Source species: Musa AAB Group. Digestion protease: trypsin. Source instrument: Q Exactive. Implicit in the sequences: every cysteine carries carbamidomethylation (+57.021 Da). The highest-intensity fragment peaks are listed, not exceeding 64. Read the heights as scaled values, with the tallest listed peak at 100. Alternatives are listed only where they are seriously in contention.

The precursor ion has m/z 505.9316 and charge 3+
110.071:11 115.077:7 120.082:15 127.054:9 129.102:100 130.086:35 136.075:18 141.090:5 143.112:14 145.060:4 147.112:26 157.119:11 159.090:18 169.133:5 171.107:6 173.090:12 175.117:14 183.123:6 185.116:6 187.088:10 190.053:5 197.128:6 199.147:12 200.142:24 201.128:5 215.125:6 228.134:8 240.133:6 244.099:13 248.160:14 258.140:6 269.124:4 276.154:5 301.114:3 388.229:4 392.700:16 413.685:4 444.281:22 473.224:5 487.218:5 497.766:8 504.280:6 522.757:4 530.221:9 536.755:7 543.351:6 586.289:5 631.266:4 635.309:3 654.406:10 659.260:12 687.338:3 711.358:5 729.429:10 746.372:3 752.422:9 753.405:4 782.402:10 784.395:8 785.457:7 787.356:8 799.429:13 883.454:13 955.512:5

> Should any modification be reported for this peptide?
No reportable modification.

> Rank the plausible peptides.
RDEEEKWVPVTK 99%

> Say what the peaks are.
129.102 [y_1-H2O] | 130.086 [y_1-NH3] | 147.112 [y_1] | 444.281 [y_4] | 159.090 [immonium W] | 248.160 [y_2] | 659.260 [b_5] | 729.429 [y_6] | 530.221 [b_4] | 787.356 [b_6] | 536.755 [b_8²⁺] | 543.351 [y_5] | 487.218 [b_7²⁺] | 631.266 [a_5]

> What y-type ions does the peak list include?
y1, y2, y4, y5 and y6.

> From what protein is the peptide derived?
Small ribosomal subunit protein uS5 (GSMUA_64800.1, A0A804I120, Musa acuminata), residues 41 to 52; number of other genes with the same peptide: 5.

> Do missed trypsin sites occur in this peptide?
No cut occurred after R1 and K6, so the count is 2.

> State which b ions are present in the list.
b4, b5, b6, b7 and b8.